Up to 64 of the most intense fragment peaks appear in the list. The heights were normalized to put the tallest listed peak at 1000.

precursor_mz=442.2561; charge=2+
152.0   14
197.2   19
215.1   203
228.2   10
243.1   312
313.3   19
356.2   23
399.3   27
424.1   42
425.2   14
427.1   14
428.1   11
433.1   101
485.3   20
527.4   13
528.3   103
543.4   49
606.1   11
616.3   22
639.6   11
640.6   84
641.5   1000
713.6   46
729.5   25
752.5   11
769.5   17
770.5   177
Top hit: LEIEMLK(+8.01), very high
Chemical formula: C33[13C]6H70N6[15N]2O12S; Theoretical neutral mass: 882.4976 Da; Mass error: +0.1 ppm; Intensity explained: 84%; Protein match: Probable endonuclease 4 (nfo, A6QHA0); Residues: 275-281; Species: Staphylococcus aureus; Order not shown by the fragments: none
What each peak is:
152.0   14 (n/a)
197.2   19 (n/a)
215.1   203 (a2)
228.2   10 (n/a)
243.1   312 (b2)
313.3   19 (n/a)
356.2   23 (b3)
399.3   27 (y3)
424.1   42 (n/a)
425.2   14 (n/a)
427.1   14 (n/a)
428.1   11 (n/a)
433.1   101 (precursor-H2O(2+))
485.3   20 (b4)
527.4   13 (n/a)
528.3   103 (y4)
543.4   49 (n/a)
606.1   11 (n/a)
616.3   22 (b5)
639.6   11 (n/a)
640.6   84 (n/a)
641.5   1000 (y5)
713.6   46 (n/a)
729.5   25 (b6)
752.5   11 (n/a)
769.5   17 (n/a)
770.5   177 (y6)

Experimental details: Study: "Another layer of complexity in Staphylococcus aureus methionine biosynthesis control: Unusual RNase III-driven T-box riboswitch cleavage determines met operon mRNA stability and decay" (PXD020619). The sample material stems from Staphylococcus aureus subsp. aureus str. Newman. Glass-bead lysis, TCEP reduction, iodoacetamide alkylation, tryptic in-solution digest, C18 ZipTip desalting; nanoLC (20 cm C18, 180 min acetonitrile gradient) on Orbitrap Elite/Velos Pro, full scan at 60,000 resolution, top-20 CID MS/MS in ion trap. enzyme=trypsin. Expect fragment mass errors of up to 0.5 m/z.